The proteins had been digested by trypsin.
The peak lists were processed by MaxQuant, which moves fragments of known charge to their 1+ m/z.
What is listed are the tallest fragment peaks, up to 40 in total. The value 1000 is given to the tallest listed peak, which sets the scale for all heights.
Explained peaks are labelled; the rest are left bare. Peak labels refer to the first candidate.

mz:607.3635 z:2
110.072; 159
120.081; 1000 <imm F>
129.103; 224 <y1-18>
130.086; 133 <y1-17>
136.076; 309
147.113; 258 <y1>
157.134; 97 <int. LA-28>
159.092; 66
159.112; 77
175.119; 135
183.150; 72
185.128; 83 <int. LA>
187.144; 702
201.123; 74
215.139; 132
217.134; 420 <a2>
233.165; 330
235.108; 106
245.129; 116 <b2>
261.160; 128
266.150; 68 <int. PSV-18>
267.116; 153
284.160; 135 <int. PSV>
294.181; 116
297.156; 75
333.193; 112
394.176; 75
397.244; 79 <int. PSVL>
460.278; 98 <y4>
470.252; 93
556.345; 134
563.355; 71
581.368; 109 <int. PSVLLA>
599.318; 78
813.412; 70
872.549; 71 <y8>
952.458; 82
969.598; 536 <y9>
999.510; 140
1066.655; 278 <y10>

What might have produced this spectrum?
FPPSVLLALEK - 99%

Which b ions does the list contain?
b2.

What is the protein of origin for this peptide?
Periodic tryptophan protein 2 homolog (LOC118263836, A0A9R0E8Z7, Spodoptera frugiperda), residues 854 to 864; it is shared, with other genes numbering 1.

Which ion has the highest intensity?
The signal at m/z 120.081 is annotated imm F: the immonium ion of phenylalanine.